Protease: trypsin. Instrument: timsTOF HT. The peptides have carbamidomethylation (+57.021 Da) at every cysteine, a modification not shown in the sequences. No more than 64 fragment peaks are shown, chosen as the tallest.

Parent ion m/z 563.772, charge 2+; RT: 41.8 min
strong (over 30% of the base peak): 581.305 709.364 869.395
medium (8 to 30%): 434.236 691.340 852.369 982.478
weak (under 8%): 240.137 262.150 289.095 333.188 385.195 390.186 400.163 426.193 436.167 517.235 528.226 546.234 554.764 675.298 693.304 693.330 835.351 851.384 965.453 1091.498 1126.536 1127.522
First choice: GSICQFTASR (99%)
PTMs: only the fixed ones
Molecular formula: C46H75N15O16S
Calculated mass: 1125.5237 Da
Explained intensity: 94%
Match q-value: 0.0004
Measured neutral mass: 1125.529 Da
Termini: one end was not made by the enzyme
Stretches of unproven order: G1-S2, S9-R10
Marked peaks: 240.137 = b3-H2O | 262.150 = y2 | 289.095 = internal CQ | 333.188 = y3 | 400.163 = b4-H2O | 426.193 = y7-H2O++ | 434.236 = y4 | 436.167 = internal CQF | 528.226 = b5-H2O | 546.234 = b5 | 554.764 = precursor-H2O++ | 581.305 = y5 | 675.298 = b6-H2O | 693.304 = b6 | 709.364 = y6 | 851.384 = y7-H2O | 852.369 = y7-NH3 | 869.395 = y7 | 965.453 = y8-NH3 | 982.478 = y8 | 1126.536 = precursor